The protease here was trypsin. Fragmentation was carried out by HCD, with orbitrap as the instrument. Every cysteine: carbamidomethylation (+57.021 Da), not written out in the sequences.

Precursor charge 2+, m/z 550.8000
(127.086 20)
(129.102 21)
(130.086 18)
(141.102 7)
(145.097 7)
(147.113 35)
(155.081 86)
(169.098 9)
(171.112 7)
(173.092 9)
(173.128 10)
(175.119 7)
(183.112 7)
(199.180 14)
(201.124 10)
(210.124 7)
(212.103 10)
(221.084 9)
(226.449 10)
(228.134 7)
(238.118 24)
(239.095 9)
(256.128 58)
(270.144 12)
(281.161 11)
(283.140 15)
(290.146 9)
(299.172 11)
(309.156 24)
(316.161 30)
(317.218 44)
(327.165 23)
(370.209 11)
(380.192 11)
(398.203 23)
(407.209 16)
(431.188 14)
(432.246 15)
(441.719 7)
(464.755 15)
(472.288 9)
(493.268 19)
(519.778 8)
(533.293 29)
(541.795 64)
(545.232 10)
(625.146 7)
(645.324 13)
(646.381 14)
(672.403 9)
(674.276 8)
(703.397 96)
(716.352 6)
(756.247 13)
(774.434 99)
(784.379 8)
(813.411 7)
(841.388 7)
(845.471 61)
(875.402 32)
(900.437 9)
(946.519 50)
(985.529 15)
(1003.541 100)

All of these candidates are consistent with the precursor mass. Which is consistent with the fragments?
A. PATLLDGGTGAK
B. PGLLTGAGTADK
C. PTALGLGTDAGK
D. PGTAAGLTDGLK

Answer: D (PGTAAGLTDGLK).

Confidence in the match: 99%
Fragment ions: 127.086 a2, 129.102 y1-H2O, 130.086 y1-NH3, 145.097 int TA-CO, 147.113 y1, 155.081 b2, 171.112 int GL, 173.092 int TA, 228.134 a3, 238.118 b3-H2O, 256.128 b3, 299.172 a4, 309.156 b4-H2O, 317.218 y3, 327.165 b4, 370.209 a5, 380.192 b5-H2O, 398.203 b5, 432.246 y4, 464.755 y10-H2O²⁺, 493.268 y11-H2O²⁺, 533.293 y5, 541.795 prec-H2O²⁺, 646.381 y6, 703.397 y7, 774.434 y8, 784.379 b9, 845.471 y9, 946.519 y10, 985.529 y11-H2O, 1003.541 y11